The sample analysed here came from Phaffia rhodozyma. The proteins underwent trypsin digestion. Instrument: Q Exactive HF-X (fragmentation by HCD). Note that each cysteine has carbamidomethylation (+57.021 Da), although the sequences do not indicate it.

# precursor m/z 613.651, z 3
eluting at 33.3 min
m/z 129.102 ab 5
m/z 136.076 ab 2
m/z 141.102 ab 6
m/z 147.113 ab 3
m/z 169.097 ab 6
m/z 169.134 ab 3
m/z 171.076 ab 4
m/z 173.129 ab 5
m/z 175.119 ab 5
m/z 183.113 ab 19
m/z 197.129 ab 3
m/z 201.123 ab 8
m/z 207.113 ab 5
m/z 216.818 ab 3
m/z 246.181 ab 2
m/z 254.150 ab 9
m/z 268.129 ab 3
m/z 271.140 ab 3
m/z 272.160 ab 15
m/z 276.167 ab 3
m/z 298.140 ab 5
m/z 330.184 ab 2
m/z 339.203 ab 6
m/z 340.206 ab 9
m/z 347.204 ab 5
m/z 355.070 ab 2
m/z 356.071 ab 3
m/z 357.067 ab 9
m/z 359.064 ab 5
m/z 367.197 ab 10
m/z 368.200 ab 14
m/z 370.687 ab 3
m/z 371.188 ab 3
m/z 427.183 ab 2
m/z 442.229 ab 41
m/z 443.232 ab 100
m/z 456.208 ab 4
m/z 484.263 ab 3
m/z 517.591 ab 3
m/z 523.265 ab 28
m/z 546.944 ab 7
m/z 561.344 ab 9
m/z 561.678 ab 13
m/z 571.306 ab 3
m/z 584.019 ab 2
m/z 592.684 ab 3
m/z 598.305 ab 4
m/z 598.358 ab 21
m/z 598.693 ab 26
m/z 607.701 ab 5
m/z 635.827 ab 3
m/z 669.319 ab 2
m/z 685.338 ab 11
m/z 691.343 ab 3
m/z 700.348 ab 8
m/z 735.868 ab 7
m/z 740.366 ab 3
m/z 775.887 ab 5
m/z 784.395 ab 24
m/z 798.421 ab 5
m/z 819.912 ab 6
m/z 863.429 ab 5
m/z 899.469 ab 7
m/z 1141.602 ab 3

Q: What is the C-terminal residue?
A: R, arginine.

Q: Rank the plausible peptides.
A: LSAPAEEK[+114.0429]TLSNHATR
Conf.: high

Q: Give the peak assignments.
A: 523.265 (y13^3), 784.395 (y13^2), 183.113 (b2-H2O), 272.160 (b3), 685.338 (y6), 254.150 (b3-H2O), 700.348 (y11^2), 201.123 (b2), 546.944 (y14^3), 899.469 (y8), 735.868 (y12^2), 819.912 (y14^2), 775.887 (y13-NH3^2), 347.204 (y3), 863.429 (y15^2), 173.129 (a2), 175.119 (y1), 298.140 (internal-PAE), 798.421 (y7), 598.305 (y5), 571.306 (y9^2), 276.167 (y2), 484.263 (y4), 691.343 (y11-H2O^2), 1141.602 (y9), 635.827 (y10^2), 427.183 (internal-PAEE), 669.319 (internal-PAEEK[+114.0429])